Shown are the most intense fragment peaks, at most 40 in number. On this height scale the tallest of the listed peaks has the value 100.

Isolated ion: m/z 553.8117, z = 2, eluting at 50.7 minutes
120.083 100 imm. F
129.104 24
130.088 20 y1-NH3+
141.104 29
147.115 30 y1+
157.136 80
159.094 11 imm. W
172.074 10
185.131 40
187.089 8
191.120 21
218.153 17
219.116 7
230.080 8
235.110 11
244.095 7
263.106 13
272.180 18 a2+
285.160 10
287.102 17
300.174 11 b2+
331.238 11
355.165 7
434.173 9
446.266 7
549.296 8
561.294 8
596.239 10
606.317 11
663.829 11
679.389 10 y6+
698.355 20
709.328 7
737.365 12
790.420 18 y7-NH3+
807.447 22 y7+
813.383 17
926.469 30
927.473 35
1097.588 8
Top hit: LWQNTGLFK
Probability: 0.90
Mods: none
Molecular formula: C53H79N13O13
Explained intensity: 32%
Bond coverage: 3 of 8
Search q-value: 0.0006
Order not shown by the fragments: L1-W2, N4-F8

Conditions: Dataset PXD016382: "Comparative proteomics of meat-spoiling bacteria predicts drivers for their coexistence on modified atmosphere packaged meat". Conditions of this sample: material: bacterial cells; medium: meat simulation medium; time: exponential growth phase. Enzymatic digestion was performed using trypsin. Fragmentation was carried out by HCD, with Q Exactive HF-X as the instrument.